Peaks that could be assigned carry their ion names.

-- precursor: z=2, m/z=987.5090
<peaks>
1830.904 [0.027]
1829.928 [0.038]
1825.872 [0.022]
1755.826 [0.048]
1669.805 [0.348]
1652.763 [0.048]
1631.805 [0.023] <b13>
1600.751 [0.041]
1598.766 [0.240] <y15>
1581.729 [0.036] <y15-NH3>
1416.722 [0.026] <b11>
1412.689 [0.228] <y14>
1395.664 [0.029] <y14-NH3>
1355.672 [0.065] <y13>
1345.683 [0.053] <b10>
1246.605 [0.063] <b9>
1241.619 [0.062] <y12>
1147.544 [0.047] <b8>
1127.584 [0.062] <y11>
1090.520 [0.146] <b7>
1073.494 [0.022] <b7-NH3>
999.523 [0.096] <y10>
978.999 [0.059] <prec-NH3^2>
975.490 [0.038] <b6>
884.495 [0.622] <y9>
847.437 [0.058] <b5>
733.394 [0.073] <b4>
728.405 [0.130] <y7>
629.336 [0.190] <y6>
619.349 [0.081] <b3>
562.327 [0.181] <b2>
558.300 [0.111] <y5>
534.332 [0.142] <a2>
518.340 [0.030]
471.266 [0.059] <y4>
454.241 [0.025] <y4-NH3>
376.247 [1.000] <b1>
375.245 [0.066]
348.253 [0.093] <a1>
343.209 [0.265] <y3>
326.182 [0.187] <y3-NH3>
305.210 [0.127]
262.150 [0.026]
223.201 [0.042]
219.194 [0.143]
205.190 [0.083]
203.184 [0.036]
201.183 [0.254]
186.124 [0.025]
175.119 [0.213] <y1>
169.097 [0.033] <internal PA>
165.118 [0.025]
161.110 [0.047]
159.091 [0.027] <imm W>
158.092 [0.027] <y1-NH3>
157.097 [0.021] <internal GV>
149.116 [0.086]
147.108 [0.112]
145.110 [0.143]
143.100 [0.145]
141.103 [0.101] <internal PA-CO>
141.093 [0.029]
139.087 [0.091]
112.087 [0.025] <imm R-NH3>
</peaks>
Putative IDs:
1) (+304.21)-AWGNNQDGVVASQPAR (firm)
Monoisotopic mass: 1973.0022 Da
Matched intensity: 70%
Source protein: Multifunctional fusion protein (A0A3Q1FBZ5)
Residues: 102-117
Precursor neutral mass: 1973.003 Da

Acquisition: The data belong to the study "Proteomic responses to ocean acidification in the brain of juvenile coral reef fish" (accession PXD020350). The origin of the sample is Acanthochromis polyacanthus. The sample: material: whole brain; time: juvenile, 5 weeks old; extract: protein, tryptic peptides, SCX fractionated; mixed channels: control and elevated CO2 (short-term, long-term, inter-generational) for sensitive and tolerant parental phenotypes. Protein digestion was performed with trypsin. Measurements were performed with Q Exactive HF as the instrument.